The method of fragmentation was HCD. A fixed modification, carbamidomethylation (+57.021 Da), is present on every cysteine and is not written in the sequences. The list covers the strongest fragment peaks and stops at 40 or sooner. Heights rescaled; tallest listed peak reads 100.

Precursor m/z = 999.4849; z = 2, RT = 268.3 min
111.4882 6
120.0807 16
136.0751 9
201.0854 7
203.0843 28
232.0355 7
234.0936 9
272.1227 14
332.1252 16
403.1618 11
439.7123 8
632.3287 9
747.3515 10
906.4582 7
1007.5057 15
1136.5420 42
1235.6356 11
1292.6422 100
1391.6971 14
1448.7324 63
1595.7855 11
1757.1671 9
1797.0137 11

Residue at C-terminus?
Arginine (R).

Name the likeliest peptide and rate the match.
MAEAFGVGVEFIDQELSR 99%

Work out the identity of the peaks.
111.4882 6 unassigned
120.0807 16 immonium F
136.0751 9 unassigned
201.0854 7 int. AE
203.0843 28 b2
232.0355 7 unassigned
234.0936 9 unassigned
272.1227 14 int. AEA
332.1252 16 b3
403.1618 11 b4
439.7123 8 unassigned
632.3287 9 y5
747.3515 10 y6
906.4582 7 unassigned
1007.5057 15 y8
1136.5420 42 y9
1235.6356 11 y10
1292.6422 100 y11
1391.6971 14 y12
1448.7324 63 y13
1595.7855 11 y14
1757.1671 9 unassigned
1797.0137 11 unassigned